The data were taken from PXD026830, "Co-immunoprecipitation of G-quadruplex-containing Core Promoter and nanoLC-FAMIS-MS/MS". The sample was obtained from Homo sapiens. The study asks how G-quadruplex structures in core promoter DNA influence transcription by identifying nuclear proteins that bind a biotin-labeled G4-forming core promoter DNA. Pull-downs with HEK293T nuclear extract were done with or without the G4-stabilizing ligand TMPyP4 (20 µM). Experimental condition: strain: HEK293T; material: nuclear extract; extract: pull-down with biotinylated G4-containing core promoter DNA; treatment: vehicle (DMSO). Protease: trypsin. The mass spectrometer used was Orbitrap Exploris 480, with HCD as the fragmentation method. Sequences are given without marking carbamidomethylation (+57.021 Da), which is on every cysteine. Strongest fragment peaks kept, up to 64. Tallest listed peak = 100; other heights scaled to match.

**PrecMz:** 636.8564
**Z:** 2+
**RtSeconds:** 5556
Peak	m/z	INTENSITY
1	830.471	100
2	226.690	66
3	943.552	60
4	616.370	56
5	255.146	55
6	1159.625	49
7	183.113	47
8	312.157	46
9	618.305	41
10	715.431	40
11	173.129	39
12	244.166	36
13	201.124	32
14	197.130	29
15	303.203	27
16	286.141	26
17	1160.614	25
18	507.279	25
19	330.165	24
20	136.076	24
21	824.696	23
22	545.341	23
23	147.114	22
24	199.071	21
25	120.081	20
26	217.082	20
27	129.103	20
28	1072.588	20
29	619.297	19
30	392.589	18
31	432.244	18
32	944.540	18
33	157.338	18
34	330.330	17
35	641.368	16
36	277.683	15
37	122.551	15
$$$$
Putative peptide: LSEIDVALEGVK - almost certain
Mods: none
Elemental formula: C56H97N13O20
Explained intensity: 57%
Bond coverage: 9 of 11
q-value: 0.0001
Species: Homo sapiens
Observed mass: 1271.698 Da
Order taken from the database: A7-L8, G10-V11
Identified fragments:
- y1-H2O, 129.103
- y1, 147.114
- a2, 173.129
- b2-H2O, 183.113
- SE-H2O internal, 199.071
- b2, 201.124
- SE internal, 217.082
- DVA internal, 286.141
- y3, 303.203
- b3-H2O, 312.157
- b3, 330.165
- y4, 432.244
- y6, 616.370
- y7, 715.431
- y8, 830.471
- y9, 943.552
- y10, 1072.588
- y11, 1159.625